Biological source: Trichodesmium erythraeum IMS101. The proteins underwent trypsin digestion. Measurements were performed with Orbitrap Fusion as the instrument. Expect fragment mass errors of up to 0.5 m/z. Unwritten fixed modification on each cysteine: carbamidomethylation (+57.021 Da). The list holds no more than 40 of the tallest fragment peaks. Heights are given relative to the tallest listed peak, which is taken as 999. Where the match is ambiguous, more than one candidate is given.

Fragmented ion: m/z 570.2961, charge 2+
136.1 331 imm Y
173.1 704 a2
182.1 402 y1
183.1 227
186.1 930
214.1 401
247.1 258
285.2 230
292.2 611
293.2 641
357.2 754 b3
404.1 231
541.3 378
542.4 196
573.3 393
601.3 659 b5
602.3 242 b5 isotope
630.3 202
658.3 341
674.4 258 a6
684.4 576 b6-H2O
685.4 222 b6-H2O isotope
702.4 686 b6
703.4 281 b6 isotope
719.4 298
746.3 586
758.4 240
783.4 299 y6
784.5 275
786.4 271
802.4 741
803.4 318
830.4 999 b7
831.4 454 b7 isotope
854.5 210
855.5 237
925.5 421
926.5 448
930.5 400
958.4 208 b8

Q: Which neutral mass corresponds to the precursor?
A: 1138.578 Da; that is (m/z − 1.00728) times 2.

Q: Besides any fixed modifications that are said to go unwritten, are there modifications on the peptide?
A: The answer is no.

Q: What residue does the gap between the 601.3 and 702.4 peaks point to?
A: The difference is 101.1, which corresponds to threonine (T), residue mass 101.0.

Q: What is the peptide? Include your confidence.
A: TVRPFTQQY (very strong, 99%)

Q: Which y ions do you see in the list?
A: y1 and y6.

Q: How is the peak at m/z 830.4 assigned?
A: The signal at m/z 830.4 is annotated b7: the first 7 residues (TVRPFTQ), charge 1+.

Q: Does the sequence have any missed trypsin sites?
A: No, none.

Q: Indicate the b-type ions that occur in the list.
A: b3, b5, b6, b7 and b8.